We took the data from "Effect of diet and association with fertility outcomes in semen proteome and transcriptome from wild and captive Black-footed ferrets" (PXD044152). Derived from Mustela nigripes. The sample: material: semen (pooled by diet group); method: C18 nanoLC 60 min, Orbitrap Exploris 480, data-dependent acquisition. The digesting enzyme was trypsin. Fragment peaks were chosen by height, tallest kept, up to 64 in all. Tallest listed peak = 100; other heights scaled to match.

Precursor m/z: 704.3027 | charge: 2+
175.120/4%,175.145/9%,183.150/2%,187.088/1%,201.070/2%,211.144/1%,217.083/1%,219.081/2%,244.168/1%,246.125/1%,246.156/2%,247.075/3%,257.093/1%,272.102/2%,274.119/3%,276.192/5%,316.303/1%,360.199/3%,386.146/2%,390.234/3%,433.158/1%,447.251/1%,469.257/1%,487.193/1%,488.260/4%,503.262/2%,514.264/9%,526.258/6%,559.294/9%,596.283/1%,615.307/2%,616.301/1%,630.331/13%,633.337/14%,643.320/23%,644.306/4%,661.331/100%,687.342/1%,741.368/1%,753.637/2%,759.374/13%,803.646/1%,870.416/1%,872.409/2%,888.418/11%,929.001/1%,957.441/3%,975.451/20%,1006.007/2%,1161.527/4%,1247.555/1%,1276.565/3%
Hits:
#1 MDWSEEAAQNAR [high]
Molecular formula: C57H86N18O22S | Intensity explained: 31% | Bond coverage: 11 of 11 | Protein match: Cysteine-rich secretory protein 1 (CRISP1, M3YCJ4) | Location: 68-79 | Measured neutral mass: 1406.591 Da | Residues whose order the peaks leave open: none
Ion assignments: 175.12 -> y1 | 246.16 -> y2 | 360.20 -> y3 | 488.26 -> y4 | 559.29 -> y5 | 630.33 -> y6 | 759.37 -> y7 | 888.42 -> y8 | 975.45 -> y9 | 1161.53 -> y10 | 1276.57 -> y11 | 247.08 -> b2 | 433.16 -> b3 | 741.37 -> y7-18 | 870.42 -> y8-18 | 957.44 -> y9-18 | 219.08 -> a2